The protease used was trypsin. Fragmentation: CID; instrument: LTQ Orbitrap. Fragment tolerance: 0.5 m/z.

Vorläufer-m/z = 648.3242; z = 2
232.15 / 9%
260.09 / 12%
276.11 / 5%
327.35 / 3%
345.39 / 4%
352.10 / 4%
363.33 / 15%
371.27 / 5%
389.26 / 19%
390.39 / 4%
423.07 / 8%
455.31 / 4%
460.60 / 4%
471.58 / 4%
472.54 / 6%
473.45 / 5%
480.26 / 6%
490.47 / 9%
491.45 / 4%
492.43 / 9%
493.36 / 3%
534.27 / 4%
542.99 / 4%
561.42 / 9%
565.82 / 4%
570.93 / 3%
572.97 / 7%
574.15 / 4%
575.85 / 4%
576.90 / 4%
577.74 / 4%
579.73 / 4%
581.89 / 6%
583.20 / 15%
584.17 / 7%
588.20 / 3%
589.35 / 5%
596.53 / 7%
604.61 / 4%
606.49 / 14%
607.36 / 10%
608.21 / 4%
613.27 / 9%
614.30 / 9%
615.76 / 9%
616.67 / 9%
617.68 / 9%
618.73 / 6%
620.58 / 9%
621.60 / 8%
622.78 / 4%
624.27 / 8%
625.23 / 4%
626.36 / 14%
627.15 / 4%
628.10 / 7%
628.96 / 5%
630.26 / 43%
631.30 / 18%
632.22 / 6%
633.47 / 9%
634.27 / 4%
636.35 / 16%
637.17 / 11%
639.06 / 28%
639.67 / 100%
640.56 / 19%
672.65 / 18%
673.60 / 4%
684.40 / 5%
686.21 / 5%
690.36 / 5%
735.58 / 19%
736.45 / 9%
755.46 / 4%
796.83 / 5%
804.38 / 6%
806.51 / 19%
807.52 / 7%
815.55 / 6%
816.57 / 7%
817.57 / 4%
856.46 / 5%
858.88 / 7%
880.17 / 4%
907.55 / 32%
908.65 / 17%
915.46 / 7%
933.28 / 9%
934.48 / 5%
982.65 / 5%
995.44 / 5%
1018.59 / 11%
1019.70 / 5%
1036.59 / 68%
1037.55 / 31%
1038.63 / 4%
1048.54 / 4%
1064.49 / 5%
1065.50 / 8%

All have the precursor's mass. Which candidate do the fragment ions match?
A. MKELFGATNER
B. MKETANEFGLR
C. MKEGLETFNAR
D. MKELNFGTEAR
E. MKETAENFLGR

E, i.e. MKETAENFLGR. For the b and y ions, the match counts are 6 for A, 13 for B, 7 for C, 7 for D and 16 for E.

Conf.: very high
Interpreted peaks: y3 (345.39), y4 (492.43), y5 (606.49), y6 (735.58), y7 (806.51), y8 (907.55), y9 (1036.59), y10++ (583.20), b2 (260.09), b3 (389.26), b4 (490.47), b5 (561.42), b6 (690.36), b7 (804.38), b9 (1064.49), y5-NH3 (589.35), y9-H2O (1018.59), b3-H2O (371.27), y2 or a2 (232.15), prec-H2O++ (639.67), b3 iso1 (390.39), b4 iso1 (491.45), y4 iso1 (493.36), y6 iso1 (736.45), y7 iso1 (807.52), y8 iso1 (908.65), y9 iso1 (1037.55)